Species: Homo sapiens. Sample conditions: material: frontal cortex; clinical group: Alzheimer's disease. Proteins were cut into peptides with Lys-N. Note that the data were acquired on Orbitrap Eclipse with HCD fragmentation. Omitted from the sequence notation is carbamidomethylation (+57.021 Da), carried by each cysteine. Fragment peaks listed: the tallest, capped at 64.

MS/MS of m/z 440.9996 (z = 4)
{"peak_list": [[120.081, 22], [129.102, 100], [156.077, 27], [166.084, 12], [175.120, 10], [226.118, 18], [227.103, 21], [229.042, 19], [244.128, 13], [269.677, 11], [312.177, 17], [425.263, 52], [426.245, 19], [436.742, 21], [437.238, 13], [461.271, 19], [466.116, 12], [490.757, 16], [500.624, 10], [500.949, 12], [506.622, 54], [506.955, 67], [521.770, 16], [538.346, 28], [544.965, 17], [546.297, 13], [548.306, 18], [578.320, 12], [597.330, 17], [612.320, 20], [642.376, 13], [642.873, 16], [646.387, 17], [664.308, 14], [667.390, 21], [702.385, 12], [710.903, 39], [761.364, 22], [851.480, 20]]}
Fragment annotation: 506.955 y13 3+ M+1 | 506.622 y13 3+ | 425.263 y3 | 710.903 y12 2+ | 538.346 y4 | 156.077 y1 | 667.390 y5 | 227.103 b2-NH3 | 436.742 precursor-NH3 4+ | 612.320 b11 2+ | 851.480 b7 | 426.245 b7 2+ | 226.118 b2-H2O | 312.177 y2 | 544.965 y14 3+ | 646.387 y11 2+ | 244.128 b2 | 702.385 y12-NH3 2+ | 269.677 y4 2+
Ranking:
* KDPEKRPTAAELLRH, 99%
Theoretical neutral mass: 1759.9693 Da; From protein: Serine/threonine-protein kinase OSR1 (OXSR1, O95747); Position in protein: 274-288; Organism: Homo sapiens; Stretches of unproven order: K5-P7, T8-A10